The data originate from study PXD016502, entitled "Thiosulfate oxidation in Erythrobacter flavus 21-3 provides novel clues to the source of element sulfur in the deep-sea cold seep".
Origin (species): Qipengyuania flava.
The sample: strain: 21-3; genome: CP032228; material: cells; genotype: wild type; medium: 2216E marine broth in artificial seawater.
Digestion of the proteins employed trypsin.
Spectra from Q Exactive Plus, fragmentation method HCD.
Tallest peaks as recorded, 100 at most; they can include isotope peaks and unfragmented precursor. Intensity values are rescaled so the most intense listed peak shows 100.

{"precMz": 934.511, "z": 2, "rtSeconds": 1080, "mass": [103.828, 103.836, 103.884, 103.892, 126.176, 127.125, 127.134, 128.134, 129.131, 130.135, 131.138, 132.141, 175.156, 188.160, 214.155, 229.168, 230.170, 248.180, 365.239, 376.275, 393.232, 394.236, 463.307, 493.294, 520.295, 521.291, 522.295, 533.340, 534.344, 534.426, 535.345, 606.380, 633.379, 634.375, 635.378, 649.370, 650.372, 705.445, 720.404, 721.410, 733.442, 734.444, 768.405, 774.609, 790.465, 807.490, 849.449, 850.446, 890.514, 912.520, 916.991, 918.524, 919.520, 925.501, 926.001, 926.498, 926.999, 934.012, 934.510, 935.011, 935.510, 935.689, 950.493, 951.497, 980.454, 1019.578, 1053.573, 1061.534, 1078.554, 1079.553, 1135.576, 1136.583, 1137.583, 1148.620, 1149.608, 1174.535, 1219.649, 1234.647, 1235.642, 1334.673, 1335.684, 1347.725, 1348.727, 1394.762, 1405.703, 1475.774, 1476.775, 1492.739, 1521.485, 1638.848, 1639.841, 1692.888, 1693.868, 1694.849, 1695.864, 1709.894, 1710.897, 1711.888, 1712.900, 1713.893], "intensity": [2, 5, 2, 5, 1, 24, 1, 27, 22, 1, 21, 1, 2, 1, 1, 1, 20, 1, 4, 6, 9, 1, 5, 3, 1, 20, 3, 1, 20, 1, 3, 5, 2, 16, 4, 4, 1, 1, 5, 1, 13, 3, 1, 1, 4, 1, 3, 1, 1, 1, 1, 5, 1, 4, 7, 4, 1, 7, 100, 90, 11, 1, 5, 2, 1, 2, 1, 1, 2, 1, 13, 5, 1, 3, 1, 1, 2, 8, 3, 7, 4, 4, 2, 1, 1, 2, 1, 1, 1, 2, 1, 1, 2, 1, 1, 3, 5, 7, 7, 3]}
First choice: (tmt)-YQIVGQTEADASK(tmt) 99%
PTMs: a TMT 6/10/11-plex tag on the N-terminus and a TMT 6/10/11-plex tag on K13
Theoretical neutral mass: 1867.0093 Da
Taxon: Qipengyuania flava
Observed mass: 1867.007 Da
Order taken from the database: none
Interpreted peaks:
m/z 376.275: y1
m/z 463.307: y2
m/z 534.344: y3
m/z 649.370: y4
m/z 720.404: y5
m/z 849.449: y6
m/z 950.493: y7
m/z 1078.554: y8
m/z 1135.576: y9
m/z 1234.647: y10
m/z 1347.725: y11
m/z 1475.774: y12
m/z 393.232: b1
m/z 521.291: b2
m/z 634.375: b3
m/z 733.442: b4
m/z 790.465: b5
m/z 918.524: b6
m/z 1019.578: b7
m/z 1148.620: b8
m/z 1219.649: b9
m/z 1334.673: b10
m/z 1405.703: b11
m/z 1492.739: b12
m/z 1061.534: y8-NH3
m/z 365.239: a1
m/z 493.294: a2
m/z 606.380: a3
m/z 705.445: a4
m/z 925.501: p-H2O 2+
m/z 926.001: p-NH3 2+
m/z 934.510: p 2+
m/z 230.170: tag ion
m/z 127.125: tag reporter
m/z 127.134: tag reporter
m/z 128.134: tag reporter
m/z 129.131: tag reporter
m/z 130.135: tag reporter
m/z 131.138: tag reporter
m/z 132.141: tag reporter iso1
m/z 394.236: b1 iso1
m/z 522.295: b2 iso1
m/z 535.345: y3 iso1
m/z 635.378: b3 iso1
m/z 650.372: y4 iso1
m/z 721.410: y5 iso1
m/z 734.444: b4 iso1
m/z 850.446: y6 iso1
m/z 919.520: b6 iso1
m/z 926.498: p-NH3 2+ iso1
m/z 926.999: p-NH3 2+ iso2
m/z 935.011: p 2+ iso1
m/z 935.510: p 2+ iso2
m/z 951.497: y7 iso1
m/z 1079.553: y8 iso1
m/z 1136.583: y9 iso1
m/z 1137.583: y9 iso2
m/z 1235.642: y10 iso1
m/z 1335.684: b10 iso1
m/z 1348.727: y11 iso1
m/z 1476.775: y12 iso1